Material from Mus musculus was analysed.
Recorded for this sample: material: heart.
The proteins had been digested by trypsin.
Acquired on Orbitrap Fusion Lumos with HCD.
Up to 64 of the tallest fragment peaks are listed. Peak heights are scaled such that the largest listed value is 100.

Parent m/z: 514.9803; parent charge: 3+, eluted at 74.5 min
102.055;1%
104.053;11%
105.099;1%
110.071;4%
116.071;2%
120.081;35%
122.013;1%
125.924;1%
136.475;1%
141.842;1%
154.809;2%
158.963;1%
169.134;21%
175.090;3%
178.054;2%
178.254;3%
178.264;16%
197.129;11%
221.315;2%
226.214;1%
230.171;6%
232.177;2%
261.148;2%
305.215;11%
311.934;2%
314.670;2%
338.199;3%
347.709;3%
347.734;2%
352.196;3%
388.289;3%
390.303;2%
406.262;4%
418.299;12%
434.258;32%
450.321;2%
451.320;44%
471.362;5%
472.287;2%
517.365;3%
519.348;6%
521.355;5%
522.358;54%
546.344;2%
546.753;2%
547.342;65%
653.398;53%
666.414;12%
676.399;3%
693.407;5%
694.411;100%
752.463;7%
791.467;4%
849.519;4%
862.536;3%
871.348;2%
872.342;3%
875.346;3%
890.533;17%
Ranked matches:
1. [TMTpro]-EIFPVMAK[TMTpro] - very strong
Modifications: a TMTpro tag on the N-terminus and a TMTpro tag on K8
Error: +3.5 ppm
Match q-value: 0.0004
Protein: Mannose-1-phosphate guanylyltransferase catalytic subunit beta (Gmppb, Q8BTZ7)
Location: 196-203
Organism: Mus musculus
Neutral mass: 1541.919 Da
Order not fixed by the main ion series: none
What each peak is: y(1) = 451.320 | y(2) = 522.358 | y(3) = 653.398 | y(4) = 752.463 | y(5) = 849.519 | b(1) = 434.258 | b(2) = 547.342 | b(3) = 694.411 | b(4) = 791.467 | b(5) = 890.533 | b(3)-H2O = 676.399 | a(1) = 406.262 | a(2) = 519.348 | a(3) = 666.414 | a(5) = 862.536 | int(PV-CO) = 169.134 | int(PV) = 197.129 | E immonium = 102.055 | M immonium = 104.053 | F immonium = 120.081 | intact tag = 305.215